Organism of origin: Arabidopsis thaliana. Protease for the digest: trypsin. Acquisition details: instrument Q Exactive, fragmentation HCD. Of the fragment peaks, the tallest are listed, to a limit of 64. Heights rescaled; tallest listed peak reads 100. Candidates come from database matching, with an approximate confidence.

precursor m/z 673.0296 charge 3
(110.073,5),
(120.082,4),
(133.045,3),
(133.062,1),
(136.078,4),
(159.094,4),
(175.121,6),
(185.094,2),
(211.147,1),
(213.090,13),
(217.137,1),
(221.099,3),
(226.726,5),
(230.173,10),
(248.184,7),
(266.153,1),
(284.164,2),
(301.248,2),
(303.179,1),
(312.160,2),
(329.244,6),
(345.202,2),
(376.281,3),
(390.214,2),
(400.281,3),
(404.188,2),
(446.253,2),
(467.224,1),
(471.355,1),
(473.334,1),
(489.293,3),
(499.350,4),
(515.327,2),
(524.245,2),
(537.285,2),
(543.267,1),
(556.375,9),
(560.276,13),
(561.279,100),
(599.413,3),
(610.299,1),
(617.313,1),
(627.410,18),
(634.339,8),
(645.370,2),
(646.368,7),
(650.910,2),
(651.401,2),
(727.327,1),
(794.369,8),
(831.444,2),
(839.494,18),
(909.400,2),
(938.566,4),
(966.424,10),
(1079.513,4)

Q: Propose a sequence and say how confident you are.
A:
1. (+229.16)-VAVGAPDVLGDC(+57.02)PFSQR - secure

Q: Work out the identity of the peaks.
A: 175.121 (y1+), 303.179 (y2+), 390.214 (y3+), 537.285 (y4+), 634.339 (y5+), 794.369 (y6+), 909.400 (y7+), 966.424 (y8+), 1079.513 (y9+), 329.244 (b1+), 400.281 (b2+), 499.350 (b3+), 556.375 (b4+), 627.410 (b5+), 839.494 (b7+), 938.566 (b8+), 617.313 (y5-NH3+), 301.248 (a1+), 471.355 (a3+), 599.413 (a5+), 312.160 (internal PDV), 120.082 (imm(F)), 133.045 (imm(C(cam))), 230.173 (whole tag)

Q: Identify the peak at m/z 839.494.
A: m/z 839.494 is b7+: the first 7 residues (VAVGAPD), charge 1+.

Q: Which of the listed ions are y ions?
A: y1, y2, y3, y4, y5, y6, y7, y8 and y9.

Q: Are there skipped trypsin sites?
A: Count: 0.

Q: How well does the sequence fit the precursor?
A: Calculated m/z: 673.0173; error: +18.2 ppm.